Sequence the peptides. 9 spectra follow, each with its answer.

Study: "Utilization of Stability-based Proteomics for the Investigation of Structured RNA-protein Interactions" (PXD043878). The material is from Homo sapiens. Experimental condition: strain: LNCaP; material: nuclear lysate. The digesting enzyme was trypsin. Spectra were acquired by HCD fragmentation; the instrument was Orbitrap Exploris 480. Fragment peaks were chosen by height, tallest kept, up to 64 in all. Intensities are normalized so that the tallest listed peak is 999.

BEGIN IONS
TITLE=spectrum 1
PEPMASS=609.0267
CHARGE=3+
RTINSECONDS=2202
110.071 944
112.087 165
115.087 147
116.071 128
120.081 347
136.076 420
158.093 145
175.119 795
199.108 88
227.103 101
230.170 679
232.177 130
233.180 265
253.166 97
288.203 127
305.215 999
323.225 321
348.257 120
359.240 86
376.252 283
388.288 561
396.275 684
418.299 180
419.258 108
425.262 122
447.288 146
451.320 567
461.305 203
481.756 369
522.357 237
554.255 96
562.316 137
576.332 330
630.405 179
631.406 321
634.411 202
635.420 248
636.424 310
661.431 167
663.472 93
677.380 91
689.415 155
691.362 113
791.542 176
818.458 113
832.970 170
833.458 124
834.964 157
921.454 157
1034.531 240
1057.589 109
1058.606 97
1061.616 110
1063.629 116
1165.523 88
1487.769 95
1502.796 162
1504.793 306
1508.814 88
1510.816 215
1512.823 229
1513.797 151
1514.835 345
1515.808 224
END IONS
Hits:
1) (tmtpro)-AAELETDIRAK(tmtpro) - 99%
Mass error: -1.1 ppm
Measured neutral mass: 1824.058 Da
Ions assigned: {"112.087": "immonium R-17", "253.166": "y2-17^2+", "305.215": "intact tag", "348.257": "a1", "376.252": "b1", "396.275": "y4^2+", "447.288": "b2", "451.320": "y1", "522.357": "y2", "576.332": "b3", "661.431": "y3-17", "689.415": "b4", "791.542": "y4", "818.458": "b5", "1034.531": "b7"}

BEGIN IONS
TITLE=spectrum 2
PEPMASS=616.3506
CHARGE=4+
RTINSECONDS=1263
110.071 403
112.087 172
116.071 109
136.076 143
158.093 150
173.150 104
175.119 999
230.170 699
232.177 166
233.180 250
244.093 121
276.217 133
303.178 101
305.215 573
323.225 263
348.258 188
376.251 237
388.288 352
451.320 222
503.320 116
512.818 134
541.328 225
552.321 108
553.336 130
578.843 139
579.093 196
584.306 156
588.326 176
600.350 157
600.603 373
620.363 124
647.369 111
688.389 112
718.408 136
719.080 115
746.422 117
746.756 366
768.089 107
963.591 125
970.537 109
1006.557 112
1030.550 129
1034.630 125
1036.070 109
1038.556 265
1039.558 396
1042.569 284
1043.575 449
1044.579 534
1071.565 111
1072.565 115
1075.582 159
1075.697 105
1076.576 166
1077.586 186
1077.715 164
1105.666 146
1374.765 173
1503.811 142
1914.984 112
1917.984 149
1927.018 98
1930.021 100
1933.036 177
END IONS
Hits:
1) (tmtpro)-ASK(tmtpro)EGM(ox)EAAVEK(tmtpro)QR - 99%
Mass error: -1.9 ppm
Measured neutral mass: 2461.373 Da
Ions assigned: {"112.087": "immonium R-17", "158.093": "y1-17", "175.119": "y1", "303.178": "y2", "305.215": "intact tag", "348.258": "a1", "376.251": "b1", "512.818": "b4^2+", "541.328": "b5^2+", "553.336": "y7^2+", "600.350": "precursor-64^4+", "600.603": "precursor-64^4+ isotope", "963.591": "y5", "1034.630": "y6", "1105.666": "y7", "1374.765": "y10-64", "1503.811": "y11-64"}

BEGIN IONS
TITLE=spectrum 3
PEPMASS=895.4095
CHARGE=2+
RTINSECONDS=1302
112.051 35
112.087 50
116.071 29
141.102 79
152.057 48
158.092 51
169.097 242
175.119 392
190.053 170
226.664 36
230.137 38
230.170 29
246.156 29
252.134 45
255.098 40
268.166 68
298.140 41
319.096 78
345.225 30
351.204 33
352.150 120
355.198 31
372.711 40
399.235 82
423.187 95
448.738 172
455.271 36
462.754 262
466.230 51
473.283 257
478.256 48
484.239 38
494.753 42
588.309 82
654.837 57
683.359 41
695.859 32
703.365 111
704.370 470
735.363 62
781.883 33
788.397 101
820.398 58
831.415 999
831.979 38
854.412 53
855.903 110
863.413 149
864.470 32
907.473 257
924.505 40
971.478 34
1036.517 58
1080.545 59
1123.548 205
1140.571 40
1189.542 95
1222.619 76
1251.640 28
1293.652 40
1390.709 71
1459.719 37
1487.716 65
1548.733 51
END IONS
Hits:
1) (ac)-M(ox)EPAVSEPM(ox)RDQVAR - 99%
Mass error: -5.0 ppm
Measured neutral mass: 1788.804 Da
Ions assigned: {"112.087": "immonium R-17", "158.092": "y1-17", "175.119": "y1", "190.053": "b1", "246.156": "y2", "255.098": "b2-64", "319.096": "b2", "345.225": "y3", "352.150": "b3-64", "423.187": "b4-64", "455.271": "y4-18", "462.754": "y8-64^2+", "473.283": "y4", "494.753": "y8^2+", "588.309": "y5", "863.413": "precursor-64^2+", "924.505": "y8-64", "971.478": "y8-17", "1140.571": "y10-64"}

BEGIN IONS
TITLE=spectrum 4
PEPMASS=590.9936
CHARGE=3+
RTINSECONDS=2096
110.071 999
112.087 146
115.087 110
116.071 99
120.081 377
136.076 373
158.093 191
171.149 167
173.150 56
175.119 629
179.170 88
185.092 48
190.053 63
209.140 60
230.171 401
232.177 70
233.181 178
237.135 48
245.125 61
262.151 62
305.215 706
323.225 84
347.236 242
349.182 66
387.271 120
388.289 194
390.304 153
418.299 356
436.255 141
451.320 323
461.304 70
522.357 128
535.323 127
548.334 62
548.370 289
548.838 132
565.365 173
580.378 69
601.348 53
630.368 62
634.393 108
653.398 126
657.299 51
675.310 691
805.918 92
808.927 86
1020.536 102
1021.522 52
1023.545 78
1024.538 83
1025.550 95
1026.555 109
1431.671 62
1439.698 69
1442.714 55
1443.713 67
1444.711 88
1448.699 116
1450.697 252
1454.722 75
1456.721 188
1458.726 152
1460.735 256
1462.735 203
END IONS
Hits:
1) (tmtpro)-LMK(tmtpro)DYYSSR - 99%
Mass error: -2.3 ppm
Measured neutral mass: 1769.959 Da
Ions assigned: {"112.087": "immonium R-17", "136.076": "immonium Y", "158.093": "y1-17", "175.119": "y1", "245.125": "y2-17", "262.151": "y2", "305.215": "intact tag", "349.182": "y3", "390.304": "a1", "418.299": "b1", "548.838": "b4^2+", "630.368": "b5^2+", "657.299": "y5-18", "675.310": "y5"}

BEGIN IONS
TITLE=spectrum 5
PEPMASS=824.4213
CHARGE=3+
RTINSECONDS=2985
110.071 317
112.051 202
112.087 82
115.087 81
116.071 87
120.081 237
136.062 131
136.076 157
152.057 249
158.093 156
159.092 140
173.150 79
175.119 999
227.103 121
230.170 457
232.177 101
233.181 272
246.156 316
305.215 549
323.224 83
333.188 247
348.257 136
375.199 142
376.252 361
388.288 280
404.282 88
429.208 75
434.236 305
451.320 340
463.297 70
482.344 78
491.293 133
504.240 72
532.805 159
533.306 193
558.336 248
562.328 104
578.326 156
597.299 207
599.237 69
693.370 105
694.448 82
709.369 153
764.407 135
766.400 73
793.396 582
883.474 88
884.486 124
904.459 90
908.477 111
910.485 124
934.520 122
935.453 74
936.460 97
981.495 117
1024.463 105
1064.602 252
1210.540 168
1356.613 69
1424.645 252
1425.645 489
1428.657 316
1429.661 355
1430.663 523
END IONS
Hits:
1) (tmtpro)-WSMPELM(ox)PDPSADSK(tmtpro)R - 90%
Mass error: -2.5 ppm
Measured neutral mass: 2470.242 Da
Ions assigned: {"112.087": "immonium R-17", "158.093": "y1-17", "159.092": "immonium W", "175.119": "y1", "305.215": "intact tag", "463.297": "a1", "491.293": "b1", "532.805": "y7^2+", "533.306": "y7^2+ isotope", "578.326": "b2", "694.448": "y3", "709.369": "b3", "935.453": "b5", "1064.602": "y7"}

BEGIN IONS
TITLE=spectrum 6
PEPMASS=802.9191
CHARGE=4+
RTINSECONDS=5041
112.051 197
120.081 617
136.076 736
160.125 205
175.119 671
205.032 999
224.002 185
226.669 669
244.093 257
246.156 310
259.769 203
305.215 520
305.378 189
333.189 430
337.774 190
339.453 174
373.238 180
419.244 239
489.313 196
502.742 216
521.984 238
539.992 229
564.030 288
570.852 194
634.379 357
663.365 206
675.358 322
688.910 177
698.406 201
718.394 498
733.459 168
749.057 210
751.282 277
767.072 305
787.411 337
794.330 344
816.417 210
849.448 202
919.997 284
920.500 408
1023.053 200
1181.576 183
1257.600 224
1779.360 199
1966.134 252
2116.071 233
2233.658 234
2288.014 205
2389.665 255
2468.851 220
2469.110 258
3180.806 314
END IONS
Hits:
1) (tmtpro)-SISDK(tmtpro)QQWDAAIYFMEEALQAR - 90%
Mass error: -1.5 ppm
Measured neutral mass: 3207.647 Da
Ions assigned: {"120.081": "immonium F", "136.076": "immonium Y", "175.119": "y1", "246.156": "y2", "305.215": "intact tag", "634.379": "b6^2+", "698.406": "b7^2+", "816.417": "y7", "919.997": "b11^2+", "920.500": "b11^2+ isotope", "1257.600": "y10"}

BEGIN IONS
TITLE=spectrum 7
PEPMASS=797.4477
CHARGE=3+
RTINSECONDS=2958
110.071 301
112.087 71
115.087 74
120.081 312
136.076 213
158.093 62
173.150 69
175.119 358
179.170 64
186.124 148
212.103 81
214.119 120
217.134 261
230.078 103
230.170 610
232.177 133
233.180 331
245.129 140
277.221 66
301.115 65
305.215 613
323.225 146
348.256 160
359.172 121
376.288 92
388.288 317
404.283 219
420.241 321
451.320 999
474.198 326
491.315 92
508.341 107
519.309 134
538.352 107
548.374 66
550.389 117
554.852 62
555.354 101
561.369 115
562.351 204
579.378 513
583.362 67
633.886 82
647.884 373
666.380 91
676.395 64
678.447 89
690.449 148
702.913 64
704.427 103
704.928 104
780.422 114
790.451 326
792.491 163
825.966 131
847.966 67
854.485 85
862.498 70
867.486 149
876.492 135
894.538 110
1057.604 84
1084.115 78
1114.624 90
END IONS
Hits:
1) (tmtpro)-DVFNK(tmtpro)GYGFGM(ox)VK(tmtpro) - 99%
Mass error: -3.1 ppm
Measured neutral mass: 2389.321 Da
Ions assigned: {"120.081": "immonium F", "136.076": "immonium Y", "305.215": "intact tag", "420.241": "b1", "451.320": "y1", "491.315": "a2", "519.309": "b2", "550.389": "y2", "666.380": "b3", "690.449": "y4-64", "780.422": "b4", "894.538": "y6-64", "1057.604": "y7-64", "1114.624": "y8-64"}

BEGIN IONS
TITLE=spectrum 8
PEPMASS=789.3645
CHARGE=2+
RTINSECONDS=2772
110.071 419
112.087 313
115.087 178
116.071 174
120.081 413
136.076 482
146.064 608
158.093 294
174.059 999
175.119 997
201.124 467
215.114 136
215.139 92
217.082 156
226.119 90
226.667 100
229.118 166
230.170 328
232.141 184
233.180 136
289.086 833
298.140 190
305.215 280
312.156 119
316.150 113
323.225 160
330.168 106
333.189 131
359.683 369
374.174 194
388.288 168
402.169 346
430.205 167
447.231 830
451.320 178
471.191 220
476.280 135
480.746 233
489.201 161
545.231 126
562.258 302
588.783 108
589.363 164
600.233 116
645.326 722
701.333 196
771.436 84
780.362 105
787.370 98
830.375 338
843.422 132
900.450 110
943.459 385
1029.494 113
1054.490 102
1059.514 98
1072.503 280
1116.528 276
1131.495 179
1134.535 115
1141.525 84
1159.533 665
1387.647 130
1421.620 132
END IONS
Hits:
1) (ac)-MDLSELERDNTGR - 99%
Mass error: -0.4 ppm
Measured neutral mass: 1576.714 Da
Ions assigned: {"112.087": "immonium R-17", "146.064": "a1", "158.093": "y1-17", "174.059": "b1", "175.119": "y1", "201.124": "int LS", "215.114": "y2-17", "217.082": "int SE", "229.118": "int DL", "232.141": "y2", "289.086": "b2", "298.140": "int DLS-18", "312.156": "int LSE-18", "316.150": "int DLS", "330.168": "int LSE", "333.189": "y3", "359.683": "y6^2+", "374.174": "a3", "402.169": "b3", "430.205": "y4-17", "447.231": "y4", "471.191": "b4-18", "480.746": "y8^2+", "489.201": "b4", "545.231": "y5-17", "562.258": "y5", "588.783": "y10^2+", "600.233": "b5-18", "645.326": "y11^2+", "701.333": "y6-17", "780.362": "precursor-18^2+", "830.375": "y7-17", "943.459": "y8-17", "1072.503": "y9-17", "1131.495": "b9", "1159.533": "y10-17", "1387.647": "y12-17"}

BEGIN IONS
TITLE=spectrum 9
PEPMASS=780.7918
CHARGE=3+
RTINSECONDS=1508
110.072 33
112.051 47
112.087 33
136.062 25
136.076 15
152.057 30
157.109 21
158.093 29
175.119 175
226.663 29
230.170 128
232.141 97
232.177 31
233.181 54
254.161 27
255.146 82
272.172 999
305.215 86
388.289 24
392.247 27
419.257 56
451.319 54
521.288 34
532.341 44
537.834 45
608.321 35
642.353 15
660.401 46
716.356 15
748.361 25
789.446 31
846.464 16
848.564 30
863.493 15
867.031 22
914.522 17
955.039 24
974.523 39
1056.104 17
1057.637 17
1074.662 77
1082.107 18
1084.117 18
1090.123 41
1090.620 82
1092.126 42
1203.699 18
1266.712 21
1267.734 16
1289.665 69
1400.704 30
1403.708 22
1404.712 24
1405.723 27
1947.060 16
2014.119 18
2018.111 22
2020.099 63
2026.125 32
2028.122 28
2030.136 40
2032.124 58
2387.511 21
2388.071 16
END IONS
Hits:
1) (tmtpro)-SESPK(tmtpro)EPEQLRK(tmtpro) - 90%
Mass error: -4.0 ppm
Measured neutral mass: 2339.354 Da
Ions assigned: {"112.087": "immonium R-17", "305.215": "intact tag", "392.247": "b1", "451.319": "y1", "521.288": "b2", "537.834": "y6^2+", "608.321": "b3", "848.564": "y4", "867.031": "y9^2+", "1057.637": "y6-17", "1074.662": "y6", "1203.699": "y7", "1266.712": "b6"}